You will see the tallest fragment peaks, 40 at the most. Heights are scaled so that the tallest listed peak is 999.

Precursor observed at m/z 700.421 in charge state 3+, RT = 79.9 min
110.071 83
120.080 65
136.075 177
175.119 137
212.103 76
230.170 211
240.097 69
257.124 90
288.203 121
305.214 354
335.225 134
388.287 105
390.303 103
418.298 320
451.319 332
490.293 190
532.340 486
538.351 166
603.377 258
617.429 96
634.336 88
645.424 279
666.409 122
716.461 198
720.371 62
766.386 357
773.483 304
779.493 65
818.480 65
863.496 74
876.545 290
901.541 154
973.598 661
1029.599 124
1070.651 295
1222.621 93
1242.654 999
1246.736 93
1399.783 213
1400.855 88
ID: [+304.2071]-INLQQQPPPLQSK[+304.2071] (99%)
Mods: a TMTpro tag on the N-terminus and a TMTpro tag on K13; Elemental formula: C82[13C]14H161N21[15N]4O26; Explained intensity: 52%; Backbone bonds with an ion: 12 of 12; Order not fixed by the main ion series: none
Peak assignments: {"973.598": "y6+", "532.340": "b2+", "305.214": "intact tag", "451.319": "y1+", "418.298": "b1+", "773.483": "b4+", "1070.651": "y7+", "876.545": "y5+", "645.424": "b3+", "538.351": "y2+", "901.541": "b5+", "1029.599": "b6+", "666.409": "y3+", "390.303": "a1+", "617.429": "a3+", "257.124": "internal QQ", "779.493": "y4+"}

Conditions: Derived from Mus musculus. Digestion protease: trypsin. The instrument in this experiment was Orbitrap Fusion Lumos.